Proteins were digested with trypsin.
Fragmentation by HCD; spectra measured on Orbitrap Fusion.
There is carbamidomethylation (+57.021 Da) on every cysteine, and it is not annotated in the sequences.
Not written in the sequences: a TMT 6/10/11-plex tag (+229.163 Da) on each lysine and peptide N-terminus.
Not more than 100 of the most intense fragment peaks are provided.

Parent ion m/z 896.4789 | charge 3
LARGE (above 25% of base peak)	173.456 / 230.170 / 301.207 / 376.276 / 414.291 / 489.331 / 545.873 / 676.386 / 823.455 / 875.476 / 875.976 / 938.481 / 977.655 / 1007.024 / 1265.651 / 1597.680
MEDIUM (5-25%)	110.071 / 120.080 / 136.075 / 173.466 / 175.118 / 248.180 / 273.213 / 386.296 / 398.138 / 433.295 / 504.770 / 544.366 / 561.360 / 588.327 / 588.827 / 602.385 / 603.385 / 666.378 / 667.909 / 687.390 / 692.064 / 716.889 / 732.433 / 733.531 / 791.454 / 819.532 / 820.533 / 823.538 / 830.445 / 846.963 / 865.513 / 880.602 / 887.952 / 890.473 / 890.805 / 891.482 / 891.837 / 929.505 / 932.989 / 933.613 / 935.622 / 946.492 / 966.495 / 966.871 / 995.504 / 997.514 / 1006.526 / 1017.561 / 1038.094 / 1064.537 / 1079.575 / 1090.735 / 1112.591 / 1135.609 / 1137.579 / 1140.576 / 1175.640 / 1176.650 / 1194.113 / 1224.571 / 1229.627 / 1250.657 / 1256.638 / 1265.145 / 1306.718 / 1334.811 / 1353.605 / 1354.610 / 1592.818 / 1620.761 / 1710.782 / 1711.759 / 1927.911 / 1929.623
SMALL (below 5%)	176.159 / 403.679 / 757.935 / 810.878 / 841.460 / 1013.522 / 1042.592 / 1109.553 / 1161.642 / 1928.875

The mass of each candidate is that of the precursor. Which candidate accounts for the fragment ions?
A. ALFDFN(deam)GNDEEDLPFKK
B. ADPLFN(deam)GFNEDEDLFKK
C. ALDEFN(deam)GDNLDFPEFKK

A.

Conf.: 99%
Labelled peaks: 376.276 y1; 733.531 y2; 880.602 y3; 977.655 y4; 489.331 y4(2+); 1090.735 y5; 545.873 y5(2+); 603.385 y6(2+); 1334.811 y7; 667.909 y7(2+); 732.433 y8(2+); 846.963 y10(2+); 875.476 y11(2+); 932.989 y12(2+); 1006.526 y13(2+); 1137.579 y15(2+); 1194.113 y16(2+); 301.207 b1; 414.291 b2; 561.360 b3; 676.386 b4; 823.455 b5; 938.481 b6; 995.504 b7; 1109.553 b8; 1224.571 b9; 1353.605 b10; 1597.680 b12; 1710.782 b13; 997.514 y13-H2O(2+); 273.213 a1; 386.296 a2; 890.473 prec-H2O(3+); 890.805 prec-NH3(3+); 602.385 internal-PFK; 120.080 imm F; 230.170 whole tag; 875.976 y11(2+) isotope; 1007.024 y13(2+) isotope; 1354.610 b10 isotope